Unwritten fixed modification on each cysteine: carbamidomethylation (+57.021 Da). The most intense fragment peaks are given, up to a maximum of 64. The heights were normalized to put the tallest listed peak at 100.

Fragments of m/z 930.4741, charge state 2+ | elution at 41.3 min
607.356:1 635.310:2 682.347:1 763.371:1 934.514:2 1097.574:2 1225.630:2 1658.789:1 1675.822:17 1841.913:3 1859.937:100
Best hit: ALPSEHQYGNGVAIFTR
Estimated probability: 0.90
Competing matches: -
Mods: none
Chemical formula: C83H126N24O25
Calculated mass: 1858.9326 Da
Precursor mass error: +0.6 ppm
Share of listed intensity explained: 96%
Protein's organism: Caulobacter vibrioides
Termini: one end was not made by the enzyme
Identified fragments: y5 (607.356), y9 (934.514), y10 +Y (1097.574), y11 +Q (1225.630), y15 (1675.822), b6 (635.310), b7 +Q (763.371), y15-NH3 (1658.789), precursor (1859.937)

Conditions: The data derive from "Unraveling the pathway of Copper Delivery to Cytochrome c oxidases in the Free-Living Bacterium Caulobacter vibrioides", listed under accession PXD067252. The sample was taken from Caulobacter vibrioides NA1000. The sample: strain: NA1000; material: whole cells. Protein cleavage by trypsin. Spectra from timsTOF Pro.